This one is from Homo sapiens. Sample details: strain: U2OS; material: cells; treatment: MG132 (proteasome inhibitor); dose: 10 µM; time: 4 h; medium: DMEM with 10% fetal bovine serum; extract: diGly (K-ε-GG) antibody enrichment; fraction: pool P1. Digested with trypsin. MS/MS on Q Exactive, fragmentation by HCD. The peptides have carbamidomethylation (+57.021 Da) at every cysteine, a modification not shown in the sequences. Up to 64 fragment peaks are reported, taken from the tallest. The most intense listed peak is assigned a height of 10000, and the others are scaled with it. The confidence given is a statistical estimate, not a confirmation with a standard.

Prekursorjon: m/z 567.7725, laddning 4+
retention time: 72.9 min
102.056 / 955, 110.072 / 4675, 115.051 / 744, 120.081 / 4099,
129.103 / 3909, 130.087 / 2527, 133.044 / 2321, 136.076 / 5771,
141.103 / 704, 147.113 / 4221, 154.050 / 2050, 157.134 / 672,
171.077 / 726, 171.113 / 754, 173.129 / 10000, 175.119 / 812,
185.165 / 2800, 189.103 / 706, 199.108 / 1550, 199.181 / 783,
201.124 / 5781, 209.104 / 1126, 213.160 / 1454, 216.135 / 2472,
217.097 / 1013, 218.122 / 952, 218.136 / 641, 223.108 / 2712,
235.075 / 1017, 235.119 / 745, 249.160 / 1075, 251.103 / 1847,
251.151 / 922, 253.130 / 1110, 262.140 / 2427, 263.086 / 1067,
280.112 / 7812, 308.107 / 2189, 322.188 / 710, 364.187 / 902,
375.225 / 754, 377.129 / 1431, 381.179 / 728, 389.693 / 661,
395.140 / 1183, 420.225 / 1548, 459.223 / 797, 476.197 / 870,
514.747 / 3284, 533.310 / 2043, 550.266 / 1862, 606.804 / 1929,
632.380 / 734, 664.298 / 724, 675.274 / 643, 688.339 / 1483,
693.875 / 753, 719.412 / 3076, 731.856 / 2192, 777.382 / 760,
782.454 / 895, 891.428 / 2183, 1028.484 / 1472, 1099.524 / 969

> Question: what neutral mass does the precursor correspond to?
It is 2267.061 Da, since (m/z − 1.00728) × 4 gives that value.

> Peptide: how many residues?
18 amino acid residues.

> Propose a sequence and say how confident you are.
SM[+15.9949]K[+114.0429]SELSYLAHNLCEIDK
How sure: 0.99

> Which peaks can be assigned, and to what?
  147.113 y1
  262.140 y2
  375.225 y3
  664.298 y5
  777.382 y6
  891.428 y7
  1028.484 y8
  514.747 y8 2+
  1099.524 y9
  550.266 y9 2+
  606.804 y10 2+
  688.339 y11 2+
  459.223 y11 3+
  731.856 y12 2+
  235.075 b2
  129.103 y1-H2O
  130.087 y1-NH3
  171.077 b2-CH4SO
  675.274 b5-H2O
  322.188 internal-LAH
  364.187 internal-LSY
  102.056 imm E
  110.072 imm H
  133.044 imm C(cam)
  136.076 imm Y